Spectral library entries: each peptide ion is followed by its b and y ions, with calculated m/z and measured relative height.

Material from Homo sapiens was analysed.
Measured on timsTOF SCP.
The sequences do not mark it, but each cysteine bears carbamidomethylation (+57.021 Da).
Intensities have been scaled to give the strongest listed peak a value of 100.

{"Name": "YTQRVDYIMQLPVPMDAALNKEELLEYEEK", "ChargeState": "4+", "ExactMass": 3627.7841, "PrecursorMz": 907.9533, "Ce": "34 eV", "mz_values": [520.264,568.261,648.346,649.814,706.356,804.416,926.437,1011.490,1011.495,1039.521,1109.551], "intensity_values": [33.3,61.4,62.1,100.0,64.4,34.8,49.2,100.0,78.8,15.9,59.1], "ann": ["b8²⁺","y4","b5","b10²⁺","b11²⁺","b13²⁺","b7","y17²⁺","b17²⁺","b8","y19²⁺"]}

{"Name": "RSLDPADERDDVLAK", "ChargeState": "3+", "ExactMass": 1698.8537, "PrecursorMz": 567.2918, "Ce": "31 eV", "mz_values": [218.150,331.234,357.224,408.732,430.302,472.251,473.254,569.304,578.273,614.812,635.787,640.341,660.356,685.321,741.863,755.368,772.384,777.381,816.457,1228.617], "intensity_values": [14.1,22.6,19.3,19.3,11.7,23.0,32.9,21.4,19.4,21.4,100.0,19.6,5.2,44.7,20.2,30.0,13.3,32.9,8.7,17.7], "ann": ["y2","y3","b3","y7²⁺","y4","b4","y8²⁺","b5","b10²⁺","y11²⁺","b11²⁺","b6","y6","b12²⁺","b13²⁺","b7","y14²⁺","b14²⁺","y7","y11"]}

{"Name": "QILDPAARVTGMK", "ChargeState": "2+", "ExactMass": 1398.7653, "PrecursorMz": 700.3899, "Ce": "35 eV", "mz_values": [470.261,535.291,691.392,709.388,762.429,930.519,1158.630], "intensity_values": [66.4,53.6,100.0,6.4,21.4,70.0,37.1], "ann": ["b4","y5","y6","b7","y7","y9","y11"]}

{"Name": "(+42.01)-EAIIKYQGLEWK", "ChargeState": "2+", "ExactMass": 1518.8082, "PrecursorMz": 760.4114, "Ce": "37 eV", "mz_values": [575.319,632.340,760.399,760.424,888.483], "intensity_values": [75.6,79.4,100.0,84.7,83.2], "ann": ["y4","y5","y6","b6","b7"]}

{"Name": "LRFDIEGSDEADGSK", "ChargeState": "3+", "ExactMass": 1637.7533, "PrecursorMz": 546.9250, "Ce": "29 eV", "mz_values": [291.166,406.193,417.261,477.230,532.288,606.273,645.372,774.414,808.332,831.436,865.353], "intensity_values": [89.5,59.0,46.7,76.2,83.8,60.0,36.2,100.0,50.5,74.3,60.9], "ann": ["y3","y4","b3","y5","b4","y6","b5","b6","y8","b7","y9"]}

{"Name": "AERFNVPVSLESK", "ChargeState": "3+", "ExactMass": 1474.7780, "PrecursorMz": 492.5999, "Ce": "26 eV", "mz_values": [234.145,309.653,357.188,363.187,380.216,476.271,504.257,563.304,618.299,662.372,717.368,759.425,858.493], "intensity_values": [45.2,52.3,30.5,55.9,65.5,61.9,25.9,100.0,81.2,36.0,59.9,78.2,25.9], "ann": ["y2","b5²⁺","b3","y3","y7²⁺","y4","b4","y5","b5","y6","b6","y7","y8"]}

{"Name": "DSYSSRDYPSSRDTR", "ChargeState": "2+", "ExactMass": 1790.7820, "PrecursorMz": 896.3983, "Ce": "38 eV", "mz_values": [547.295,696.295,811.322,981.475,1401.603], "intensity_values": [59.5,100.0,71.5,63.8,49.1], "ann": ["y4","b6","b7","y8","b12"]}

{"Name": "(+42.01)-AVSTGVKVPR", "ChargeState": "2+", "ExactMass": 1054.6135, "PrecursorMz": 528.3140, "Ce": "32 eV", "mz_values": [213.123,272.172,300.155,371.240,458.225,499.335,557.293,598.404,655.425,756.473,784.456,843.505,942.573], "intensity_values": [12.1,29.7,25.9,15.3,31.4,72.6,21.3,31.4,37.2,53.6,3.7,100.0,2.9], "ann": ["b2","y2","b3","y3","b5","y4","b6","y5","y6","y7","b8","y8","y9"]}

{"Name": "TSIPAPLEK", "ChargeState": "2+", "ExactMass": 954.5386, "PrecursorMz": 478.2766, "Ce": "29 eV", "mz_values": [276.155,486.292,557.329,654.382,767.466,854.498], "intensity_values": [18.2,100.0,32.2,53.2,30.3,14.6], "ann": ["y2","y4","y5","y6","y7","y8"]}